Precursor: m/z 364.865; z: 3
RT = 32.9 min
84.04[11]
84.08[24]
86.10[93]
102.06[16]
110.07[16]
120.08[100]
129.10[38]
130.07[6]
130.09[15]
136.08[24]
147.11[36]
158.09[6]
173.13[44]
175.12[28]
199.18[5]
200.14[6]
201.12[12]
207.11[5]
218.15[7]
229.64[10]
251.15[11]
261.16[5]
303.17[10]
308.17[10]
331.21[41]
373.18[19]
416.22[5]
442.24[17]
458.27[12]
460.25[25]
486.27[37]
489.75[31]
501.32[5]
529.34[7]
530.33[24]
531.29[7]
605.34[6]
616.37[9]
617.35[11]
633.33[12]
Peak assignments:
175.12,y1
331.21,y3
460.25,y4
373.18,b3
486.27,b4
633.33,b5
158.09,y1-NH3
442.24,y4-H2O
416.22,y7-H2O^2
308.17,b5-H2O^2
458.27,a4
605.34,a5
84.04,imm. E-H2O
86.10,imm. L/I
102.06,imm. E
120.08,imm. F
Plausible peptides:
1) SRELFEGVR	99%
Modifications: none
Molecular formula: C47H77N15O15

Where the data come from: Material from Nasonia vitripennis was analysed. Digestion protease: trypsin. The instrument used was Q Exactive HF.